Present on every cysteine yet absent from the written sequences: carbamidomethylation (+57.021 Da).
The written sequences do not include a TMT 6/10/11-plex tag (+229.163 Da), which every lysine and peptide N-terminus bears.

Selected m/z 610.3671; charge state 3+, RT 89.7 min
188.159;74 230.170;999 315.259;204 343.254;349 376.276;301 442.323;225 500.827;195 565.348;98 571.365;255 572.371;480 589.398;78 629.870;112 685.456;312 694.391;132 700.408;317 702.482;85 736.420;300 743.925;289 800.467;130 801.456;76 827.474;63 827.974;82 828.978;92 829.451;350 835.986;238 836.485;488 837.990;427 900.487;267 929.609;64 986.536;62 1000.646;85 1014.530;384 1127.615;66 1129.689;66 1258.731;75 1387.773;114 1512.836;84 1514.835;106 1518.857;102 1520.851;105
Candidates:
1. LVEEEANILGRK (confidence 99%)
Mods: only the fixed ones; Chemical formula: C75[13C]8H143N19[15N]2O24; Calculated monoisotopic mass: 1828.0824 Da; Precursor error: -1.6 ppm; From protein: Microtubule cross-linking factor 3 (Mtcl3, Q6NZL0); Location: 591-602; Taxon: Mus musculus; Observed mass: 1828.079 Da
Interpreted peaks: 230.170 [intact tag], 315.259 [a1], 343.254 [b1], 376.276 [y1], 442.323 [b2], 500.827 [y7++], 565.348 [y8++], 571.365 [b3], 572.371 [y3-NH3], 589.398 [y3], 629.870 [y9++], 685.456 [y4-NH3], 694.391 [y10++], 700.408 [b4], 702.482 [y4], 743.925 [y11++], 801.456 [a5], 829.451 [b5], 900.487 [b6], 929.609 [y6], 986.536 [a7], 1000.646 [y7], 1014.530 [b7], 1127.615 [b8], 1129.689 [y8], 1258.731 [y9], 1387.773 [y10]

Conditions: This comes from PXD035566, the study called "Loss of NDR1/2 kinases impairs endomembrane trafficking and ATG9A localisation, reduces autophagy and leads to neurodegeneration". The origin of the sample is Mus musculus. Experimental condition: strain: C57BL/6J background; material: hippocampus; time: postnatal day 20; extract: total proteome (phospho-enrichment flow-through), high-pH reversed-phase fraction; tmt mix: 5 control and 5 Ndr1/2 double knockout hippocampi; fraction: high-pH fraction 4. Protease for the digest: trypsin. Instrument and fragmentation method: Orbitrap Eclipse, HCD.